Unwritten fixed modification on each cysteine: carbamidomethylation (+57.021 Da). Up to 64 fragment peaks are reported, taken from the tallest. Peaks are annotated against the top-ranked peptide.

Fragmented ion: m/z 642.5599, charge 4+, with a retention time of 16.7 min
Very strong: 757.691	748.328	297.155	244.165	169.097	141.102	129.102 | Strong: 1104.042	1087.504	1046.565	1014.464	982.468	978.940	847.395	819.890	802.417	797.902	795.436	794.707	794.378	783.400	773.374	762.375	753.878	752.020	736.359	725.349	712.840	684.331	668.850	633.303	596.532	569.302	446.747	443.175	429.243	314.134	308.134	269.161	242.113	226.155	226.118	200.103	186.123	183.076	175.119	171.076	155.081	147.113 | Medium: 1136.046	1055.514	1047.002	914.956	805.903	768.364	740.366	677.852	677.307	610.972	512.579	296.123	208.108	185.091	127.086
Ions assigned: 147.113 [y1 +K], 244.165 [y2 +P], 429.243 [y4 +NA], 633.303 [y6 +GM[Oxidation]], 748.328 [y7 +D], 847.395 [y8 +V], 914.956 [y17++], 1087.504 [y20++ +SEE], 725.349 [y20+++], 1136.046 [y21++ +P], 757.691 [y21+++], 169.097 [b2 +PA], 297.155 [b3 +Q], 129.102 [y1-H2O], 226.155 [y2-H2O], 569.302 [y6-CH4SO], 684.331 [y7-CH4SO], 783.400 [y8-CH4SO], 1055.514 [y20-CH4SO++], 1104.042 [y21-CH4SO++], 141.102 [a2], 269.161 [a3], 127.086 [internal-GP-CO], 155.081 [internal-GP], 185.091 [internal-PS], 200.103 [internal-AQ], 226.118 [internal-QP], 296.123 [internal-PSE-H2O], 314.134 [internal-PSE], 443.175 [internal-PSEE]
Likeliest peptide: PAQPSEEGPGRKDENKVDGM[Oxidation]NAPK (0.90)
Modified residues: oxidation on M20; Calculated mass: 2566.2082 Da; Error: +0.9 ppm; Backbone bonds with an ion: 10 of 23; Taxon: Homo sapiens; Precursor neutral mass: 2566.210 Da; Order not fixed by the main ion series: P1-A2, S5-E7, G8-K16, G19-M20, N21-A22

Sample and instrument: Sample from Homo sapiens. Sample details: clinical group: histologically normal; time: fetal; material: heart; extract: basic reversed-phase peptide fractionation; method: basic reversed-phase fractionation, LTQ Orbitrap Elite; fraction: 03. Fragmentation mode: HCD.